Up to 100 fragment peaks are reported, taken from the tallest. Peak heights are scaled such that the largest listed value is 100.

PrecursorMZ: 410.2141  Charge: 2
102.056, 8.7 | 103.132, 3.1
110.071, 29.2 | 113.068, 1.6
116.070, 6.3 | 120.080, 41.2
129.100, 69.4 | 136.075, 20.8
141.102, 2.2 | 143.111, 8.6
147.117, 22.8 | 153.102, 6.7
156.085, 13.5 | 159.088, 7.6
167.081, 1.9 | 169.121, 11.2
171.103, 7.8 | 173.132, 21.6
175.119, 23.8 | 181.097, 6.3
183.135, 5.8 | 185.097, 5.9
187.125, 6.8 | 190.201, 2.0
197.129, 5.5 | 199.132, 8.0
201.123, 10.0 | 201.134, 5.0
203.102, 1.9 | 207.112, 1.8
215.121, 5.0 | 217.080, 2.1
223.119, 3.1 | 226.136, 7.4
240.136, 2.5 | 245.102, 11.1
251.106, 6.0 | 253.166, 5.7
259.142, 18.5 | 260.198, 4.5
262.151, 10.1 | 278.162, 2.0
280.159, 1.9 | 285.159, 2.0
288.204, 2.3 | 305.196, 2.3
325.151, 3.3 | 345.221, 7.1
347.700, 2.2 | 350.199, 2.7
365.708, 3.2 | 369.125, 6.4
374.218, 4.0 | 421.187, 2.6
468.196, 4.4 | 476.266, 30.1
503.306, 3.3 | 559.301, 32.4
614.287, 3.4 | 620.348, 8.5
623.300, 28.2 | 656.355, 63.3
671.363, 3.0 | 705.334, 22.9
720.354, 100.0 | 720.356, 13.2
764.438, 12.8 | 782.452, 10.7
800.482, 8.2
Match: VPM[Oxidation]MGIR
Match probability: 98%
Runners-up: none in contention
Modifications: oxidation on M3
Formula: C34H62N10O9S2
Theoretical neutral mass: 818.4143 Da
Mass error: -0.8 ppm
Explained intensity: 35%
Backbone bonds with an ion: 6 of 6
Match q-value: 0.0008
Measured neutral mass: 818.414 Da
Peak annotations:
175.119  y1
197.129  b2
288.204  y2
345.221  y3
476.266  y4
559.301  y5-64
623.300  y5
656.355  y6-64
720.354  y6

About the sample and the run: Digestion of the proteins employed trypsin.